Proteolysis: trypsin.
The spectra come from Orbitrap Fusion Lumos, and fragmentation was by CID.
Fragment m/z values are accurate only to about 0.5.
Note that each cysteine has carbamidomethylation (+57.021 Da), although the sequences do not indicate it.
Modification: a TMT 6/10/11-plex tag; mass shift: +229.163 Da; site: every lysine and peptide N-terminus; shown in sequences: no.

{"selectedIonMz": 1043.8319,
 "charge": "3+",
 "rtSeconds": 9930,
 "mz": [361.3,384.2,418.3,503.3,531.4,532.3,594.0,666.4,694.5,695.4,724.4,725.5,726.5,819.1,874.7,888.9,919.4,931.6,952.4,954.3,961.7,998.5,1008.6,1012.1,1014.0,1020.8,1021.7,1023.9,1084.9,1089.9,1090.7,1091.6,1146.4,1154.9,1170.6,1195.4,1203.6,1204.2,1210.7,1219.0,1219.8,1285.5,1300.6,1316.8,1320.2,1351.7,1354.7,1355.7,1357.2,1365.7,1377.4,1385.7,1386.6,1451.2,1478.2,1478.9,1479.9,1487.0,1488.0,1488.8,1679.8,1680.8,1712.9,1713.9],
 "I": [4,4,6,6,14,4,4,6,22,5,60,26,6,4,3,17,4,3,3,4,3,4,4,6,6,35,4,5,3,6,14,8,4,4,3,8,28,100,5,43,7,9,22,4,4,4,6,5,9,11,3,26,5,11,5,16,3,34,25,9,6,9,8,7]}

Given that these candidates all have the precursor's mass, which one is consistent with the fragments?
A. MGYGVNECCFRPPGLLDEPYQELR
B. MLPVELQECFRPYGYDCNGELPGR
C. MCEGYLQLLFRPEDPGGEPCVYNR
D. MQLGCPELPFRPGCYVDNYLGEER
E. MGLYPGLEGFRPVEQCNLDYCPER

E, sequence MGLYPGLEGFRPVEQCNLDYCPER.

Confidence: secure, 99%
Peaks accounted for: 724.4 (y5), 952.4 (y7), 1354.7 (y10), 1679.8 (y13), 1020.8 (y16^2), 1219.0 (y20^2), 1300.6 (y21^2), 361.3 (b1), 418.3 (b2), 531.4 (b3), 694.5 (b4), 961.7 (b7), 1090.7 (b8), 888.9 (b14^2), 1146.4 (b18^2), 1203.6 (b19^2), 1285.5 (b20^2), 384.2 (y3-NH3), 1195.4 (b19-NH3^2), 503.3 (a3), 666.4 (a4), 532.3 (b3+i), 695.4 (b4+i), 725.5 (y5+i), 1091.6 (b8+i), 1355.7 (y10+i)